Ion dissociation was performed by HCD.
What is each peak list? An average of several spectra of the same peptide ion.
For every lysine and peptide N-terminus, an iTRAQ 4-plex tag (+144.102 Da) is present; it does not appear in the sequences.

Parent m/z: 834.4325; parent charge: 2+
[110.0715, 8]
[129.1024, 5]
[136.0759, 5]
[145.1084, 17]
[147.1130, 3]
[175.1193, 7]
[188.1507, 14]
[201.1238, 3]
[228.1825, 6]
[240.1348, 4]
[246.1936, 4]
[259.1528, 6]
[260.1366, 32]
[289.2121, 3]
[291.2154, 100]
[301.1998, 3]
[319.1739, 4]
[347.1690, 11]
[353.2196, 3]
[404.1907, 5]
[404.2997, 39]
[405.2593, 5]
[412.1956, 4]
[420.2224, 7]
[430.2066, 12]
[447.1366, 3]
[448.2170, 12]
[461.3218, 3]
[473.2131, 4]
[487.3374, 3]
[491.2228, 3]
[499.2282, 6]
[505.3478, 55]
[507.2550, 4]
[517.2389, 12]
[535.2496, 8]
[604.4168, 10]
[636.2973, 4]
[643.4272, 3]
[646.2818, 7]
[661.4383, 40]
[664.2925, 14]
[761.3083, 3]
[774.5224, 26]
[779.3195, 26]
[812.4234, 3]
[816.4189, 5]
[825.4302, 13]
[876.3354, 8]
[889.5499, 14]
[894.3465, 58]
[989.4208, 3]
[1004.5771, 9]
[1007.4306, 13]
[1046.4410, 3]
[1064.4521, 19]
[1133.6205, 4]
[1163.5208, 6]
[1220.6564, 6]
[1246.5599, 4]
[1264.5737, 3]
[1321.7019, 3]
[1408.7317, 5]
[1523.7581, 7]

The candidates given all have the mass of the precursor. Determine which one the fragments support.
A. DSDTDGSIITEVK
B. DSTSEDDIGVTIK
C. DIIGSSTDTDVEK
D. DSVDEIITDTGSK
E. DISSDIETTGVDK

It's B: DSTSEDDIGVTIK.

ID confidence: 99%
Labelled peaks: 145.11 (cleaved tag), 201.12 (int VT), 260.14 (b1), 291.22 (y1), 319.17 (a2), 347.17 (b2), 404.30 (y2), 420.22 (a3), 430.21 (b3-H2O), 447.14 (int SEDD), 448.22 (b3), 487.34 (y3-H2O), 505.35 (y3), 507.26 (a4), 517.24 (b4-H2O), 535.25 (b4), 604.42 (y4), 636.30 (a5), 643.43 (y5-H2O), 646.28 (b5-H2O), 661.44 (y5), 664.29 (b5), 761.31 (b6-H2O), 774.52 (y6), 779.32 (b6), 825.43 (parent-H2O²⁺), 876.34 (b7-H2O), 889.55 (y7), 894.35 (b7), 989.42 (b8-H2O), 1004.58 (y8), 1007.43 (b8), 1046.44 (b9-H2O), 1064.45 (b9), 1133.62 (y9), 1163.52 (b10), 1220.66 (y10), 1246.56 (b11-H2O), 1264.57 (b11), 1321.70 (y11), 1408.73 (y12)